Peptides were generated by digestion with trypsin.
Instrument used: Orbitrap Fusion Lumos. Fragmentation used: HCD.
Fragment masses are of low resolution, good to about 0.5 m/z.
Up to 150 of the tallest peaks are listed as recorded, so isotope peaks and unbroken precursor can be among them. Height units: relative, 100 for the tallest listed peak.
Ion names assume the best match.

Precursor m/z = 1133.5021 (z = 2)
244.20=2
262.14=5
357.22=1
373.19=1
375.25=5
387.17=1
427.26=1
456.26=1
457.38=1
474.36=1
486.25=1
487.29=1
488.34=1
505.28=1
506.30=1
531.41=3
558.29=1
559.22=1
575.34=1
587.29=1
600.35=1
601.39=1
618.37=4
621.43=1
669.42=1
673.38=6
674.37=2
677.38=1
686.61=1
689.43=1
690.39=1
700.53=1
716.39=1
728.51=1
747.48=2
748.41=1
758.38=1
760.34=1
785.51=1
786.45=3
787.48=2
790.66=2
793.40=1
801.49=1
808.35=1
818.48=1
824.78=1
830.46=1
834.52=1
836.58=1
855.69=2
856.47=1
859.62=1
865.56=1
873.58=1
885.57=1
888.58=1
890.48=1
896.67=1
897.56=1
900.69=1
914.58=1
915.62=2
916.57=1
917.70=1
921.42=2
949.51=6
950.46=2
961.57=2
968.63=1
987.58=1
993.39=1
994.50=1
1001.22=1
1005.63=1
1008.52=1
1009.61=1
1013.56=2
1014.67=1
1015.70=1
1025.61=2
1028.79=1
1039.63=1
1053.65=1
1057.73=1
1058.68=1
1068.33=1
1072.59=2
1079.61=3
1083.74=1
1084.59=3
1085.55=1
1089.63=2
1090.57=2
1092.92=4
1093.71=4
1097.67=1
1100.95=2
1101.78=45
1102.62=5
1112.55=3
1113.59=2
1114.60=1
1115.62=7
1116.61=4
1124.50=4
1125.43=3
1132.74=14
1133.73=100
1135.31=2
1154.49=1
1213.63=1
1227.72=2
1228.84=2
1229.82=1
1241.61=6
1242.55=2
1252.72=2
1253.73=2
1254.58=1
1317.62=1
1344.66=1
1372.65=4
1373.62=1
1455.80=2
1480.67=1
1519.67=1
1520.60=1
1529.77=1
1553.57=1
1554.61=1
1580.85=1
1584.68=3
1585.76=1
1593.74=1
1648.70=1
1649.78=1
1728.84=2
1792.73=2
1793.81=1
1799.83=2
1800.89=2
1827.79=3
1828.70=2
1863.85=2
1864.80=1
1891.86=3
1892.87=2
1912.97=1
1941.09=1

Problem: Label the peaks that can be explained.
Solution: 262.14 (y2) | 375.25 (y3) | 474.36 (y4) | 531.41 (y5) | 618.37 (y6) | 747.48 (y7) | 1025.61 (y9) | 1154.49 (y10) | 1317.62 (y11) | 1480.67 (y12) | 1593.74 (y13) | 387.17 (b3) | 558.29 (b5) | 673.38 (b6) | 786.45 (b7) | 949.51 (b8) | 1112.55 (b9) | 1241.61 (b10) | 1372.65 (b11) | 1519.67 (b12) | 1648.70 (b13) | 1792.73 (b15) | 1891.86 (b16) | 244.20 (y2-H2O) | 601.39 (y6-NH3) | 1008.52 (y9-NH3) | 427.26 (b4-NH3) | 1084.59 (a9) | 1213.63 (a10) | 1344.66 (a11) | 1124.50 (precursor-H2O++) | 674.37 (b6 13C) | 748.41 (y7 13C) | 787.48 (b7 13C) | 950.46 (b8 13C) | 1113.59 (b9 13C) | 1242.55 (b10 13C) | 1373.62 (b11 13C) | 1520.60 (b12 13C) | 1649.78 (b13 13C) | 1793.81 (b15 13C) | 1892.87 (b16 13C)

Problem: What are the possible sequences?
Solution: TREGNDLYYEMM[Oxidation]ESGVIDK
ID confidence: probable, 95%

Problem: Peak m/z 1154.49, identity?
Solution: The peak at m/z 1154.49 is assigned to y10, which represents the last 10 residues (EMMESGVIDK), charge 1+.

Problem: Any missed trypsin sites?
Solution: Missed after R2; count 1.

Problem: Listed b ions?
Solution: b3, b5, b6, b7, b8, b9, b10, b11, b12, b13, b15 and b16.

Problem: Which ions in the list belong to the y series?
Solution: y2, y3, y4, y5, y6, y7, y9, y10, y11, y12 and y13.